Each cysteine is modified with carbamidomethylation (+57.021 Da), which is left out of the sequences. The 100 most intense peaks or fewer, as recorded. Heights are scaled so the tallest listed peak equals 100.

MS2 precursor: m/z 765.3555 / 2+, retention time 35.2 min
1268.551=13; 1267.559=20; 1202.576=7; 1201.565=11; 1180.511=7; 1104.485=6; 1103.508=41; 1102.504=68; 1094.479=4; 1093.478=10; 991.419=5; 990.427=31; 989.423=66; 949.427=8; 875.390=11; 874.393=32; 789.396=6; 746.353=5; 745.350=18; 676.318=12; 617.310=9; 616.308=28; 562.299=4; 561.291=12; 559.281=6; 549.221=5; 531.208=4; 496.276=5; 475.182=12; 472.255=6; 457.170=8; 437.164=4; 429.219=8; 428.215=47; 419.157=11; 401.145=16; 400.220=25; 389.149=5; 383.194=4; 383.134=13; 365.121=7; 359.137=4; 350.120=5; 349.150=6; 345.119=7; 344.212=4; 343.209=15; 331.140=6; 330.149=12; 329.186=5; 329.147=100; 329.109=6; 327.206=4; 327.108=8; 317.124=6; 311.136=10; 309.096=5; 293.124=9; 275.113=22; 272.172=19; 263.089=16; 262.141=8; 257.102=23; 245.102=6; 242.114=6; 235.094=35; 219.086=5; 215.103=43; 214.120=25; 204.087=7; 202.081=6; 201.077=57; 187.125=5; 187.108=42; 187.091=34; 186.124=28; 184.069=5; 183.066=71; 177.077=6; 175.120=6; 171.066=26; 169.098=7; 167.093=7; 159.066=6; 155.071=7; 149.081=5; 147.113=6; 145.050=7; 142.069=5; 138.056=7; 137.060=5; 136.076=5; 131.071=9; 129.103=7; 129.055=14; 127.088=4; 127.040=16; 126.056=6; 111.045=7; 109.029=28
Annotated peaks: y(1) +R 175.120, y(2) +P 272.172, y(3) +A 343.209, y(4) +E 472.255, y(5) +S 559.281, y(6) +G 616.308, y(7) +E 745.350, y(8) +E 874.393, y(9) +D 989.423, y(10) +I 1102.504, y(11) +V 1201.565, b(2) +DV 215.103, b(3) +N 329.147, b(4) +V 428.215, b(3)-H2O 311.136, a(2) 187.108, a(4) 400.220, int NVI 327.206, b(3) M+1 330.149, y(3) M+1 344.212, b(4) M+1 429.219, y(6) M+1 617.310, y(7) M+1 746.353, y(8) M+1 875.390, y(9) M+1 990.427, y(10) M+1 1103.508, y(11) M+1 1202.576
Call: DVNVIDEEGSEAPR, probability 0.99
Precursor mass error: -2.7 ppm; Explained intensity: 45%; Bond coverage: 12 of 13; Stretches of unproven order: D1-V2
Looks chimeric with: MMSSGSCLDGLEDK, 2+, precursor 765.32. Ions: y(1) 147.113, y(2) 262.141, b(2) 263.089, b(3) 350.120, y(5) 561.291, y(6) 676.318, y(7) 789.396, y(8) 949.427, y(11) 1180.511, y(12) 1267.559

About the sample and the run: Recorded for this sample: organism: Arabidopsis thaliana; strain: Columbia; material: submerged culture medium; genotype: wild type; medium: B5 liquid medium with 1% sucrose; extract: Lys-C/trypsin digest. Digestion enzyme: trypsin. MS/MS on Q Exactive, fragmentation by HCD.